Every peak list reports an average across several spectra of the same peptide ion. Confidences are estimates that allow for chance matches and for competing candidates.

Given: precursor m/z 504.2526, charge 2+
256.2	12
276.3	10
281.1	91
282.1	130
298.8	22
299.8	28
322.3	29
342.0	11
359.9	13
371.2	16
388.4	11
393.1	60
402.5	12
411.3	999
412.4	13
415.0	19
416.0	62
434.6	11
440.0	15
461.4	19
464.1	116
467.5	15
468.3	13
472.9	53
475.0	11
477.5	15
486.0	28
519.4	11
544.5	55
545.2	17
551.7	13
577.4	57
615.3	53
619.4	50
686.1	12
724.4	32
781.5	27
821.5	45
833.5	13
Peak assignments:
322.3 → y2
393.1 → y3
411.3 → y7++
464.1 → y4
544.5 → b5
577.4 → y5
615.3 → b6
724.4 → y6
821.5 → y7
Assignment: DAPFLAAM(+15.99)R, high, 99%
Modified residues: oxidation on M8; Formula: C44H70N12O13S; Theoretical neutral mass: 1006.4906 Da; From protein: Midasin (mdn1, O94248); Order not shown by the fragments: D1-A2, M8-R9

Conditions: The sample was obtained from Schizosaccharomyces pombe. How were the ions fragmented? By CID. Fragment m/z values are accurate only to about 0.5.